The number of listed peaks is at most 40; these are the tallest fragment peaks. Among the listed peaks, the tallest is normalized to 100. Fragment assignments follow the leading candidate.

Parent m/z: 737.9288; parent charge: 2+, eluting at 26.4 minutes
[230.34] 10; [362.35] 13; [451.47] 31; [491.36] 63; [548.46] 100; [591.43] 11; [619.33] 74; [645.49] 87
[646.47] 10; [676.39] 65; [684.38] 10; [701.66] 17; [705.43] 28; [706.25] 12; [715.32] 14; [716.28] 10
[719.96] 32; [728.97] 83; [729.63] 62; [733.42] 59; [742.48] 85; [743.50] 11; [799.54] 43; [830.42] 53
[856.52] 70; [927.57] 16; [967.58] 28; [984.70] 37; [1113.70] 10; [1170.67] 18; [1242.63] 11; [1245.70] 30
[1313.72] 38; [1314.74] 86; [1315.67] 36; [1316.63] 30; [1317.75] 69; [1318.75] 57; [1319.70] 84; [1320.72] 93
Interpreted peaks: b1 (362.35), y1 (451.47), b2 (491.36), y2 (548.46), a3 (591.43), b3 (619.33), y3 (645.49), y3 isotope (646.47), b4 (676.39), a5 (705.43), b5-H2O (715.32), parent-H2O 2+ (728.97), b5 (733.42), y4 (742.48), y4 isotope (743.50), y5 (799.54), b6 (830.42), y6 (856.52), b7 (927.57), y7-NH3 (967.58), y7 (984.70), y8 (1113.70)
Possible identities:
  (+304.21)-GEQGGPPPK(+304.21), probability 0.99
Elemental formula: C53[13C]14H109N13[15N]4O19
Monoisotopic mass: 1473.8437 Da
Precursor mass error: -0.4 ppm
Matched intensity: 58%
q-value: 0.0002
Protein's organism: Homo sapiens
Observed mass: 1473.843 Da

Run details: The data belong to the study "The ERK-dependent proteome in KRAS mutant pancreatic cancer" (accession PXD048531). The sample derives from Homo sapiens. Recorded for this sample: material: cultured cells; health: pancreatic ductal adenocarcinoma (KRAS mutant); extract: total peptides (global proteome); multiplexed conditions: SCH772984 1 uM vs vehicle (DMSO), 1 h and 24 h; fraction: 16. Proteins were subjected to digestion with trypsin. Precursors were fragmented using CID; instrument: Orbitrap Fusion Lumos. The fragment scans are low resolution (about ±0.5 m/z).